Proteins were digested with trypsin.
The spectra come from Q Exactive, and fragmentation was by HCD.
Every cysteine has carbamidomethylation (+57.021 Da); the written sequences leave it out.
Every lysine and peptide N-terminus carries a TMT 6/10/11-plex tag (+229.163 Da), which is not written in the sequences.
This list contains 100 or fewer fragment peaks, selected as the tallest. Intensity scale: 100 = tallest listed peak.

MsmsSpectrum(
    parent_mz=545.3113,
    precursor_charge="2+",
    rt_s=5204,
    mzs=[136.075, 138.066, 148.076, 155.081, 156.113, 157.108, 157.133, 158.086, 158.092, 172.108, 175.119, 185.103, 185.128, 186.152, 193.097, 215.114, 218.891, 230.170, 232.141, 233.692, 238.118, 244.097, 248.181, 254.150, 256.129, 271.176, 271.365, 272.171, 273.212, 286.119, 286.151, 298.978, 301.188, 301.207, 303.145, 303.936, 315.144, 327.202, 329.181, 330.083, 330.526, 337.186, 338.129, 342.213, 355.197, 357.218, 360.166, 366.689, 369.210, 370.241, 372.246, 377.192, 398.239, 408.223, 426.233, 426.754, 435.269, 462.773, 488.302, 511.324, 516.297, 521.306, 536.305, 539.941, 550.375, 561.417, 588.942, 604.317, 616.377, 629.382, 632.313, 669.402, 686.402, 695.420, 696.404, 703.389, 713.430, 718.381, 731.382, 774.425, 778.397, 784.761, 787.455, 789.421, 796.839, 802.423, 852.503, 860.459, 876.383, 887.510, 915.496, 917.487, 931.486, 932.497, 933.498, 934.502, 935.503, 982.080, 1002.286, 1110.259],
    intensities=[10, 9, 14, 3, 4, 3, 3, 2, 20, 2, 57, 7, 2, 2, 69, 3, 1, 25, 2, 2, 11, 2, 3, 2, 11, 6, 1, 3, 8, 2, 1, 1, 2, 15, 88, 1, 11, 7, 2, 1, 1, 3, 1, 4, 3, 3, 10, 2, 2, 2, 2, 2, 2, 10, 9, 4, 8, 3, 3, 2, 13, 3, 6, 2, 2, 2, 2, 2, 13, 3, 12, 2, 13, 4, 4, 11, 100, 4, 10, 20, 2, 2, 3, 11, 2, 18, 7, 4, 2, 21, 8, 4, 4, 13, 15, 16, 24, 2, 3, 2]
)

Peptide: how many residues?
The peptide has 10 residues.

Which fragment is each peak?
y1 +R	175.119
y2 +G	232.141
y8	718.381
y9 +A	789.421
b1 +A	301.207
b2 +A	372.246
b4 +GS	516.297
b5 +L	629.382
b6 +G	686.402
b7 +T	787.455
y1-H2O	157.108
y1-NH3	158.092
y2-NH3	215.114
y3-NH3	286.151
a1	273.212
a4	488.302
precursor-H2O^2	536.305
cleaved tag	230.170

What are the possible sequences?
AAGSLGTAGR, highly likely

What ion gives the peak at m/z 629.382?
The peak at m/z 629.382 is b5: the first 5 residues (AAGSL), charge 1+.

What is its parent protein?
Protein Wnt-2b (WNT2B, Q93097), residues 314 to 323.

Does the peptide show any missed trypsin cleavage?
None present.